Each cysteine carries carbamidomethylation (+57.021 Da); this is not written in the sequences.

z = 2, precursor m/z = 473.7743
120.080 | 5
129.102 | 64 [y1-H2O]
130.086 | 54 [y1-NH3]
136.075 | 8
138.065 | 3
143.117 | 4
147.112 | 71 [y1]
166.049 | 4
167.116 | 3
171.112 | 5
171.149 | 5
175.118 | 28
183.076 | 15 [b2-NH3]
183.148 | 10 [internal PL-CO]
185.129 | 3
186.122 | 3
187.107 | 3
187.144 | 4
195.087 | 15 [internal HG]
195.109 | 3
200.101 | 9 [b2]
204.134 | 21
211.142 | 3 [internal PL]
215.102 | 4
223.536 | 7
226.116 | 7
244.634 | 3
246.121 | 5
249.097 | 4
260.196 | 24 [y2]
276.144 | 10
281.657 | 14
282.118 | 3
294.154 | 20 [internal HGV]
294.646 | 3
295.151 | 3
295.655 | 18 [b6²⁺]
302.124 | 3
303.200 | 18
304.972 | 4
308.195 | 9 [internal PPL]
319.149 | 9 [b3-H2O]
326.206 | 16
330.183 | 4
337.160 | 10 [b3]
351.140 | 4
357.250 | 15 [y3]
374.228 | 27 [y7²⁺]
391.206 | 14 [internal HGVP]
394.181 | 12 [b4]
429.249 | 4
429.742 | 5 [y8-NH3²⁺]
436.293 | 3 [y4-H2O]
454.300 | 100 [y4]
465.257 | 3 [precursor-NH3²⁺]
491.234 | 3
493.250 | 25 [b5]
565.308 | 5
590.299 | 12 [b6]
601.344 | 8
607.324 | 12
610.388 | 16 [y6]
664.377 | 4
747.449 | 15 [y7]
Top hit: AQHGVPPLK 0.99
Molecular formula: C43H71N13O11
Calculated monoisotopic mass: 945.5396 Da
Precursor mass error: -5.9 ppm
Matched intensity: 70%
Cleavages seen: 7 of 8
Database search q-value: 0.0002
Protein match: Golgi-associated plant pathogenesis-related protein 1 (Glipr2, Q9CYL5)
Position in protein: 22-30

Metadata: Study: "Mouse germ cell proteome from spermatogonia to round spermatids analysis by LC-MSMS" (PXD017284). organism=Mus musculus. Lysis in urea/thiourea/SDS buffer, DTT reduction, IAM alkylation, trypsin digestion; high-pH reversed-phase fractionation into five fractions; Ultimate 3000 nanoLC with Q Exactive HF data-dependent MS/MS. Conditions of this sample: material: male germ cells; fraction: fraction 3. Enzyme used for proteolysis: trypsin. Instrument used: Q Exactive HF. Fragmentation used: HCD.